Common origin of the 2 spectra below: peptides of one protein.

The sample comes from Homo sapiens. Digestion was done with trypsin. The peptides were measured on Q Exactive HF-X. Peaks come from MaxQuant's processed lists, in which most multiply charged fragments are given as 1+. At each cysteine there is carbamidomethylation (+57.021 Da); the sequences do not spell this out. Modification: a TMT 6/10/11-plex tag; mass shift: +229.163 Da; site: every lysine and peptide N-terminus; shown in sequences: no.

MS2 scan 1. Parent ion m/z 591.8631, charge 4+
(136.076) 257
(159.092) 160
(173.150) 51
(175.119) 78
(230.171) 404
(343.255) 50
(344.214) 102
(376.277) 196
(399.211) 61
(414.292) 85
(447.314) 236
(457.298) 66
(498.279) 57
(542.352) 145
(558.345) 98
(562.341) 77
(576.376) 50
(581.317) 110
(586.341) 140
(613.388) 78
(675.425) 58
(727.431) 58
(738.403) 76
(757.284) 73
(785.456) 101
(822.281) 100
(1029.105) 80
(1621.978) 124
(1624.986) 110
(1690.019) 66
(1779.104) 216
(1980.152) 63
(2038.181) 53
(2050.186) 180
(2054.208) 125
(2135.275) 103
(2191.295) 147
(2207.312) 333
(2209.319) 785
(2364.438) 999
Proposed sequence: NLEPKYKELGEK, near certain
Fragment matches:
imm(Y): 136.076
intact tag: 230.171
b1: 344.214
y1: 376.277
b2: 457.298
a3: 558.345
y3: 562.341
b3: 586.341
y4: 675.425
b8: 1690.019
y9: 1779.104
p: 2364.438

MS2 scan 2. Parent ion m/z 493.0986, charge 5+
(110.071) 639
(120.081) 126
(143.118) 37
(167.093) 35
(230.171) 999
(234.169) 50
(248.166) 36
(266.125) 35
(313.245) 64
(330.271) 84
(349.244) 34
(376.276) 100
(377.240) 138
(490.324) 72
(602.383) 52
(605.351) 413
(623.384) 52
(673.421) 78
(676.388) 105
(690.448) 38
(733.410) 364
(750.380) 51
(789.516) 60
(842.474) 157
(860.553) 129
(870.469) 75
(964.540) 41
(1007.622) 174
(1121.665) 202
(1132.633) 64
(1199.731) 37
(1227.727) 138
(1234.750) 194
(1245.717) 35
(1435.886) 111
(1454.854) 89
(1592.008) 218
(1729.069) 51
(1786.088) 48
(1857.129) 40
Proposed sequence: FLDAGHKLNFAVASRK, near certain
Fragment matches:
imm(H): 110.071
imm(F): 120.081
intact tag: 230.171
internal AGH: 266.125
a1: 349.244
y1: 376.276
b1: 377.240
b2: 490.324
y3-17: 602.383
b3: 605.351
internal AGHK: 623.384
y4-17: 673.421
b4: 676.388
y4: 690.448
b5: 733.410
y5: 789.516
a6: 842.474
y6: 860.553
b6: 870.469
y7: 1007.622
y8: 1121.665
a7: 1199.731
b7: 1227.727
y9: 1234.750
b9: 1454.854
y10: 1592.008
y11: 1729.069
y12: 1786.088
y13: 1857.129

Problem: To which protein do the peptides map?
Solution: Protein disulfide-isomerase A3 (PDIA3, P30101).

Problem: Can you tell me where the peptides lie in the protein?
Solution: FLDAGHKLNFAVASRK (290-305), NLEPKYKELGEK (411-422).

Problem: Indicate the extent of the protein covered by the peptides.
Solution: 6% (28 of 505 residues).